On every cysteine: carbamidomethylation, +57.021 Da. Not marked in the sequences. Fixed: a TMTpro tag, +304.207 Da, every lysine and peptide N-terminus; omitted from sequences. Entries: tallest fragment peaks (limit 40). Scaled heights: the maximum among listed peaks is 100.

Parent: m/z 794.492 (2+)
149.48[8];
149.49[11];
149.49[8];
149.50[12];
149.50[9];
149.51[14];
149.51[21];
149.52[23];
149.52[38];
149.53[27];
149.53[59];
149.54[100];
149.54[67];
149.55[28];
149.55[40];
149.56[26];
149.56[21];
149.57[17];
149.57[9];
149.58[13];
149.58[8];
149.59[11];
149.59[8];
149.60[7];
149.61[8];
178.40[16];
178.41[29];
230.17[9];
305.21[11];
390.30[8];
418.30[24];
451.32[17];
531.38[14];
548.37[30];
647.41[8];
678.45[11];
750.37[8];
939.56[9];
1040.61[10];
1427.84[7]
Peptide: ILFFNTPK
Posterior probability: 99%
Molecular formula: C65[13C]14H124N12[15N]4O17
Monoisotopic mass: 1586.9681 Da
Matched intensity: 17%
Backbone bonds with an ion: 6 of 7
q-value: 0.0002
From protein: 26S proteasome non-ATPase regulatory subunit 8 (PSMD8, P48556)
Measured neutral mass: 1586.969 Da
Peaks accounted for: {"305.21": "whole tag", "390.30": "a1", "418.30": "b1", "451.32": "y1", "531.38": "b2", "548.37": "y2", "678.45": "b3", "939.56": "b5", "1040.61": "b6"}

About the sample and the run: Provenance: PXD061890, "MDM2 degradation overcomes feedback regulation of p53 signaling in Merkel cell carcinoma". The sample was prepared from Homo sapiens. Enzymatic digestion was performed using trypsin. Data were collected with HCD fragmentation on Orbitrap Fusion Lumos.